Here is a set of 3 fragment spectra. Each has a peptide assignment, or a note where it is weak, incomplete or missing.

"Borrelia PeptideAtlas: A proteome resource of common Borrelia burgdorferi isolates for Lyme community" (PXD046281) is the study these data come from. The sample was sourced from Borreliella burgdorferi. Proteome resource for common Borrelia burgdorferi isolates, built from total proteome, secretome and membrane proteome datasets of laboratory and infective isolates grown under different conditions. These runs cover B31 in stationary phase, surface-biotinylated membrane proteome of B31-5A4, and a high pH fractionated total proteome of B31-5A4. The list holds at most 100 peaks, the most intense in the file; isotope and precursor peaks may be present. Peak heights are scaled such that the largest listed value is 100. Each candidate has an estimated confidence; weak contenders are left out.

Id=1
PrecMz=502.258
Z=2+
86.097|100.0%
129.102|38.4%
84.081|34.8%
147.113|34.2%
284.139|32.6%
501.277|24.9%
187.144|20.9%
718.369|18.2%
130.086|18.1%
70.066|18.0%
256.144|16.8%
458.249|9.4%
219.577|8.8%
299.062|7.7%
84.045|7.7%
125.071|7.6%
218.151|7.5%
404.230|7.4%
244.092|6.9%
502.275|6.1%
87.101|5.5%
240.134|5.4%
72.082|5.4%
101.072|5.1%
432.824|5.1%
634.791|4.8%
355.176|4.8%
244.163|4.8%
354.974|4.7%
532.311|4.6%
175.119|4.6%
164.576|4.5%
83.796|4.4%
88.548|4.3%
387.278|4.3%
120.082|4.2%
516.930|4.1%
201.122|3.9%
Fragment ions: y1 +K 147.11, y2 +A 218.15, y5 +EKG 532.31, y7 +GE 718.37, y1-H2O 129.10, y1-NH3 130.09, y2-NH3 201.12, immonium E-H2O 84.05, immonium K-NH3 84.08
ID: (+42.01)-KN(+0.98)GEEKGAK
Probability: 99%
Chemical formula: C41H70N12O17
Calculated monoisotopic mass: 1002.4982 Da
Observed mass: 1002.501 Da

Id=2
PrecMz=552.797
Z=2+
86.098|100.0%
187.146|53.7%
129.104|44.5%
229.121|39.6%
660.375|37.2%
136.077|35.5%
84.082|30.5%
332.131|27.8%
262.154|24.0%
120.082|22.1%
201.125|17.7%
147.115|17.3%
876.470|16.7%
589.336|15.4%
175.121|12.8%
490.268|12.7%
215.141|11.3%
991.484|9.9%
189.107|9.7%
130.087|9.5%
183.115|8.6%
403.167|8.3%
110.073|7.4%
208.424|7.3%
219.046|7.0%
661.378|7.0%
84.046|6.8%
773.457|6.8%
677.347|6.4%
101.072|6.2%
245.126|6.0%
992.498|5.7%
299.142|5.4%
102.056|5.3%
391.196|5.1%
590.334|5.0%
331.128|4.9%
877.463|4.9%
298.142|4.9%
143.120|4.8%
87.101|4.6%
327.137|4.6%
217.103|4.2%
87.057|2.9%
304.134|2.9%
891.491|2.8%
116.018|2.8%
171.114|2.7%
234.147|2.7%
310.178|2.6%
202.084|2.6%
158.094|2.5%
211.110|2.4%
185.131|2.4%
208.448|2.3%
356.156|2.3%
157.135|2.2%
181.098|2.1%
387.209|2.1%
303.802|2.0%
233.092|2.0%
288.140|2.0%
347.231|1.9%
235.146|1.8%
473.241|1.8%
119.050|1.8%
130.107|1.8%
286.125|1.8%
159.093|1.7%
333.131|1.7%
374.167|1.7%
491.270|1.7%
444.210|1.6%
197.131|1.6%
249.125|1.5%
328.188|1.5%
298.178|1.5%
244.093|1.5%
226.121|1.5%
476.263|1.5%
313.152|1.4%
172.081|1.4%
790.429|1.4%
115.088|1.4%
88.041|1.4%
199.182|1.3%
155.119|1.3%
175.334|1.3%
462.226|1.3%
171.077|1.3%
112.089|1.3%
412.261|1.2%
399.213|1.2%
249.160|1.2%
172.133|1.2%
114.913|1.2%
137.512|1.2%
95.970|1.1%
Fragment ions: none made
ID: none found
Observed mass: 1103.579 Da

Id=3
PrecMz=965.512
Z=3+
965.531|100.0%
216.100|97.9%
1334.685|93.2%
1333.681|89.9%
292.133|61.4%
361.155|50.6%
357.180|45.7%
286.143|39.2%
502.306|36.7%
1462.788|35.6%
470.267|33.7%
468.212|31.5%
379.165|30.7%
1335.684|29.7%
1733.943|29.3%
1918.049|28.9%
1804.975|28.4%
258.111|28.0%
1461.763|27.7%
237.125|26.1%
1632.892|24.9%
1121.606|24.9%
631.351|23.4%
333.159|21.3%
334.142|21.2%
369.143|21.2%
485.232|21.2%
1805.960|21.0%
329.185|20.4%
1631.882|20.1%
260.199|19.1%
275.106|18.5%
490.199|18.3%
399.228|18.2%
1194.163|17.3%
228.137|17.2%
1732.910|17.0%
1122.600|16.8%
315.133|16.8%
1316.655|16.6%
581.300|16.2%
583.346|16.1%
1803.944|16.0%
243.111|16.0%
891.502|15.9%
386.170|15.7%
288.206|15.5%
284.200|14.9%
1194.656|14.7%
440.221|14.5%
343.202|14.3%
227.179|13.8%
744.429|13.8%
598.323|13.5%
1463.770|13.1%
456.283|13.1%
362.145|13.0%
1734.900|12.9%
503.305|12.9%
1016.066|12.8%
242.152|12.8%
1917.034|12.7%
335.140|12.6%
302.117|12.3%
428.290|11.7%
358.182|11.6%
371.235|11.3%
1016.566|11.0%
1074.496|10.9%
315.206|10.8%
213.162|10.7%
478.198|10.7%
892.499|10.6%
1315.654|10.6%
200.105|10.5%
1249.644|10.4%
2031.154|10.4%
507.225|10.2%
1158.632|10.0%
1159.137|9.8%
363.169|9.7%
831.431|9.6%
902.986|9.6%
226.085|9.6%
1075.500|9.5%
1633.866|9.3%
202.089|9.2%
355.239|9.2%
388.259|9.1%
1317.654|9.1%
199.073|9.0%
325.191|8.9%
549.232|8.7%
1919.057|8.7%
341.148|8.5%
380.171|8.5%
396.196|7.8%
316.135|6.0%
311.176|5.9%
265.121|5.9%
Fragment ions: none made
ID: no reliable match
Observed mass: 2893.514 Da